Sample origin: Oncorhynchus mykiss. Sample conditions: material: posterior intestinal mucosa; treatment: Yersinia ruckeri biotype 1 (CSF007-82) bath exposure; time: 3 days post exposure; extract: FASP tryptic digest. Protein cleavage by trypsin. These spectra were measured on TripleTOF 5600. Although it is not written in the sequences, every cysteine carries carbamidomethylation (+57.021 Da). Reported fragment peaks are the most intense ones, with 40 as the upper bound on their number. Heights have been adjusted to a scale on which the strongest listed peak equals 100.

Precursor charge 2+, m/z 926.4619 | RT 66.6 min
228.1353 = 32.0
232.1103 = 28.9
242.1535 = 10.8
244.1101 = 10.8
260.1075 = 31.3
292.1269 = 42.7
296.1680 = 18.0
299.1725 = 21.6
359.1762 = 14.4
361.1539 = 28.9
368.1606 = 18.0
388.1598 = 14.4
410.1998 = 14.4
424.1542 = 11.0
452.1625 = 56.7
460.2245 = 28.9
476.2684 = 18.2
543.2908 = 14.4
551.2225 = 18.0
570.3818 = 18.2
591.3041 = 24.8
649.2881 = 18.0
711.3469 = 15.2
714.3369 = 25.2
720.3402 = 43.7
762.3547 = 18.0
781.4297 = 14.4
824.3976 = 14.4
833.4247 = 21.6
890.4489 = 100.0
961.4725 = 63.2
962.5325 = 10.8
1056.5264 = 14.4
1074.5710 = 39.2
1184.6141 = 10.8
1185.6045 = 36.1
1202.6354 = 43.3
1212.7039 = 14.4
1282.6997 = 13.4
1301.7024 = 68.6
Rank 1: YQCVVQLAGIEDDITK [almost certain]
Mods: only the fixed ones | Formula: C80H130N20O28S | Calculated monoisotopic mass: 1850.9084 Da | Mass error: +0.4 ppm | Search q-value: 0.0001
Interpreted peaks:
476.2684,y4
591.3041,y5
720.3402,y6
833.4247,y7
890.4489,y8
961.4725,y9
1074.5710,y10
1202.6354,y11
1301.7024,y12
292.1269,b2
452.1625,b3
551.2225,b4
1184.6141,y11-H2O
1185.6045,y11-NH3
228.1353,internal-VQ
232.1103,internal-CV-CO
260.1075,internal-CV
359.1762,internal-CVV